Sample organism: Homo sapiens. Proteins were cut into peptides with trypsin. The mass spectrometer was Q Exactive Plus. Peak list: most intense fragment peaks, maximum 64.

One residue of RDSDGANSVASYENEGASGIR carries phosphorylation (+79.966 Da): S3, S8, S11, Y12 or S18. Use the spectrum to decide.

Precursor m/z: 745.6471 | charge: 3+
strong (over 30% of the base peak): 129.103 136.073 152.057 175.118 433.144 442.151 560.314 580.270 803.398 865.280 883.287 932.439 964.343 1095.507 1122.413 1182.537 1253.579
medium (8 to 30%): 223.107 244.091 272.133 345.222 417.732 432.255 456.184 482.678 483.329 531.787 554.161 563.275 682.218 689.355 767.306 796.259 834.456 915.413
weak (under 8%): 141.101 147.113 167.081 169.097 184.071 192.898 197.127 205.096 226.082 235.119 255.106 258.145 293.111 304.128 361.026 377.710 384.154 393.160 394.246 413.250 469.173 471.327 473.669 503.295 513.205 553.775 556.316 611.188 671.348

The site is S3, and the peptide is written RDS[Phospho]DGANSVASYENEGASGIR. b4 at 554.161, b6 at 682.218 and b7 at 796.259: consistent with S3, not with S8. The site that agrees with b8(2+) at 442.151, y11 at 1182.537 and y12 at 1253.579 is S3 and not S11. A modification at S3 accounts for y10 at 1095.507, y11 at 1182.537 and y12 at 1253.579, whereas one at Y12 does not.

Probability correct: 0.99
Fragment matches:
136.07	Y immonium
175.12	y1
226.08	int EN-18
244.09	int EN
255.11	b2-17
258.15	int SVA
272.13	b2
293.11	int YE
345.22	y3
393.16	b8-98(2+)
432.26	y4
433.14	b8-18(2+)
442.15	b8(2+)
456.18	b4-98
482.68	b9-18(2+)
503.30	y5
513.21	b5-98
554.16	b4
560.31	y6
611.19	b5
671.35	y7-18
682.22	b6
689.36	y7
796.26	b7
803.40	y8
865.28	b8-18
883.29	b8
915.41	y9-17
932.44	y9
964.34	b9-18
1095.51	y10
1122.41	b11-18
1182.54	y11
1253.58	y12